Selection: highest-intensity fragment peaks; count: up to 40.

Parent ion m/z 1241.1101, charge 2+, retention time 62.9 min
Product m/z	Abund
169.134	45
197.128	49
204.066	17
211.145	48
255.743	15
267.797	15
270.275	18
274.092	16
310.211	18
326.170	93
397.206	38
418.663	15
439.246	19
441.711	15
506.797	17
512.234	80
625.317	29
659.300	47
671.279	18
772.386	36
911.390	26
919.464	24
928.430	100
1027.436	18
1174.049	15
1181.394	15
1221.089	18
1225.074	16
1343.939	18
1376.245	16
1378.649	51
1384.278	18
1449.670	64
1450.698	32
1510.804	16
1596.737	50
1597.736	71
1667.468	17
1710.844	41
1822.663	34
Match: IPVEADFLFAYSTVPGYYSWR (prob. 90%)
Cleavages seen: 8 of 20 | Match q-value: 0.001 | Organism: Homo sapiens | Neutral mass: 2480.206 Da
Fragment ions:
211.145 b2
310.211 b3
326.170 PVE internal
397.206 PVEA internal
512.234 PVEAD internal
625.317 b6
659.300 PVEADF internal
772.386 b7
911.390 y7-NH3
928.430 y7
1378.649 y11
1449.670 y12
1596.737 y13
1597.736 y13 M+1

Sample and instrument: Source species: Homo sapiens. Proteins were proteolysed with trypsin. Mass spectrometer: LTQ Orbitrap Velos. Fragmentation method: HCD.